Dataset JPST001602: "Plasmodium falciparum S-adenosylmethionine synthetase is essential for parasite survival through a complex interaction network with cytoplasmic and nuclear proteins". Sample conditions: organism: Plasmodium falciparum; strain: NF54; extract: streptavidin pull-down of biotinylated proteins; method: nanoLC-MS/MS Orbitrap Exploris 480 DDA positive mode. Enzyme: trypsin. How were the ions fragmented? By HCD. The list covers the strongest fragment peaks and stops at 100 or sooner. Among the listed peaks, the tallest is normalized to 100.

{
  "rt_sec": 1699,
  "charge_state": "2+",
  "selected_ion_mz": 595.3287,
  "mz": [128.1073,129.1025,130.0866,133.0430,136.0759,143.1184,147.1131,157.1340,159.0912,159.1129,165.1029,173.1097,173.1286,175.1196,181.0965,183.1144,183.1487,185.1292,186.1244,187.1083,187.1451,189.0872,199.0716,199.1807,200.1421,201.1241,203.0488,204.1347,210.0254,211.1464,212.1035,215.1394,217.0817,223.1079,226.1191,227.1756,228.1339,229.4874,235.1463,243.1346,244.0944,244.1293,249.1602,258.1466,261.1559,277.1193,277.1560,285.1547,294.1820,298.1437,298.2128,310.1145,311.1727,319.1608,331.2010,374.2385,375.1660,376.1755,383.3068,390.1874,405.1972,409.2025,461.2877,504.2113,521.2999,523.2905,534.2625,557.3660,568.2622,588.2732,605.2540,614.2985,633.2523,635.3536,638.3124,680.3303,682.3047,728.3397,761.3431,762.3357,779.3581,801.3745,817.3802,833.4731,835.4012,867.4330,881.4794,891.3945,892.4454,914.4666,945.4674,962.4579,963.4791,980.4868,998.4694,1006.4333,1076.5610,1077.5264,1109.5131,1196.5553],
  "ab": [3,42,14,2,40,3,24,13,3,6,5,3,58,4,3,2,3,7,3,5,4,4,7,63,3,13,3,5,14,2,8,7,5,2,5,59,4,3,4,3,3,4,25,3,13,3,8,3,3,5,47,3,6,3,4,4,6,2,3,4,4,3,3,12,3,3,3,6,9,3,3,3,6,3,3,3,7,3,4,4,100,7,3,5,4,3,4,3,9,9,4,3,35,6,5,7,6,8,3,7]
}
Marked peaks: 779.3581 y6 | 199.1807 a2 | 227.1756 b2 | 298.2128 b3 | 129.1025 y1-H2O | 136.0759 imm(Y) | 963.4791 y8 | 147.1131 y1 | 130.0866 y1-NH3 | 157.1340 internal LA-CO | 504.2113 internal PNYE | 568.2622 y4 | 892.4454 y7 | 212.1035 internal PN | 185.1292 internal LA | 682.3047 y5 | 633.2523 internal PNYEE | 1076.5610 y9 | 375.1660 internal PNY | 762.3357 y6-NH3 | 405.1972 y3 | 945.4674 y8-H2O | 761.3431 y6-H2O | 258.1466 y2-H2O | 183.1487 internal IP-CO | 211.1464 internal IP
Interpretation: ILAIPNYEEK (99%)
Modified residues: none | Elemental formula: C55H88N12O17 | Monoisotopic mass: 1188.6390 Da | Intensity explained: 57% | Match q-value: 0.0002 | Observed mass: 1188.643 Da | Order taken from the database: none